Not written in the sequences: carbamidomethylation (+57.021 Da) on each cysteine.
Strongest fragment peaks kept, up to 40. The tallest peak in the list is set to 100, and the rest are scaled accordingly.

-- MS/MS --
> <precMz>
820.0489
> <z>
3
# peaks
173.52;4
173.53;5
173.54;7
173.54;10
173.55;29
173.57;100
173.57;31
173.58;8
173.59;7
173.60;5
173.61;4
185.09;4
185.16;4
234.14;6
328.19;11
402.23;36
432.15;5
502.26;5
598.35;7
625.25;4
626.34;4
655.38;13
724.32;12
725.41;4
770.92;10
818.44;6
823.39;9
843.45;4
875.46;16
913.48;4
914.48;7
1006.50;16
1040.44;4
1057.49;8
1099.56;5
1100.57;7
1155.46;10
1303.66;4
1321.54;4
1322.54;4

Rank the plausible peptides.
1. VRS[Phospho]MAVVGCDPSIMGYGPVPASK [confident, 99%]

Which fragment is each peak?
185.09 -> internal PS, 234.14 -> y2, 402.23 -> y4, 432.15 -> internal VGCD, 598.35 -> y6, 625.25 -> b5, 626.34 -> b6-H3PO4, 655.38 -> y7, 724.32 -> b6, 725.41 -> b7-H3PO4, 818.44 -> y8, 823.39 -> b7, 875.46 -> y9, 1006.50 -> y10, 1040.44 -> b9, 1057.49 -> b10-H3PO4, 1155.46 -> b10, 1303.66 -> y13, 1321.54 -> b12-H2O, 1322.54 -> b12-H2O isotope

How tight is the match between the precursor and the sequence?
Taking 820.0491 as the calculated m/z, the error equals -0.3 ppm.

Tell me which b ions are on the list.
b5, b6, b7, b9 and b10.

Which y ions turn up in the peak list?
y2, y4, y6, y7, y8, y9, y10 and y13.